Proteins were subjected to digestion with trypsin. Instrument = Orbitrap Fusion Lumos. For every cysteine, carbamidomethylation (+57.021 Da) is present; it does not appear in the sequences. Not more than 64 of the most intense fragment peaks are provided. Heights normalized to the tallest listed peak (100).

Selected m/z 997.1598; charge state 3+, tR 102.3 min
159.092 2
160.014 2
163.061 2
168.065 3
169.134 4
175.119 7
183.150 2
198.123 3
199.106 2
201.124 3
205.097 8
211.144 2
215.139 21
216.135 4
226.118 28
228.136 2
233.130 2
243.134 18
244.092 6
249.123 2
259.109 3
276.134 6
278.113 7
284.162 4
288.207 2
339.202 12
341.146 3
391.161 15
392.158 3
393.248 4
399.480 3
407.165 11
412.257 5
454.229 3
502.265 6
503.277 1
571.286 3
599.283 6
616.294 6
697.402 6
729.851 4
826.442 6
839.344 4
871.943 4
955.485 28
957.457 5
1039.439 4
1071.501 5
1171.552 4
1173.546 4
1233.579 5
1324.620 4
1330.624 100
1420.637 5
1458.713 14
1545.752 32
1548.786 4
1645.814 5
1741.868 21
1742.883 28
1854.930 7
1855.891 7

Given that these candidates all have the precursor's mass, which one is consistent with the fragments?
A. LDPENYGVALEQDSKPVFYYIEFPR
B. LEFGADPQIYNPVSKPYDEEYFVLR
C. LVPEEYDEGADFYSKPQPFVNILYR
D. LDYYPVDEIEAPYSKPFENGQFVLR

Pick B, LEFGADPQIYNPVSKPYDEEYFVLR. b and y ion matches: 2 for A, 12 for B, 1 for C and 2 for D.

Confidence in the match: 99%
Peak labels: 175.12 -> y1, 198.12 -> int. PQ-CO, 205.10 -> int. FG, 215.14 -> a2, 216.14 -> int. SK, 226.12 -> int. PQ, 243.13 -> b2, 244.09 -> int. GAD, 276.13 -> int. FGA, 278.11 -> int. YN, 284.16 -> int. PVS, 288.21 -> y2, 339.20 -> int. PQI, 341.15 -> int. DPQ, 391.16 -> int. FGAD, 412.26 -> int. PVSK, 454.23 -> int. DPQI, 502.27 -> int. PQIY, 697.40 -> y5, 826.44 -> y6, 955.49 -> y7, 1233.58 -> y9, 1330.62 -> y10, 1458.71 -> y11, 1545.75 -> y12, 1741.87 -> y14, 1742.88 -> y14 isotope, 1855.89 -> y15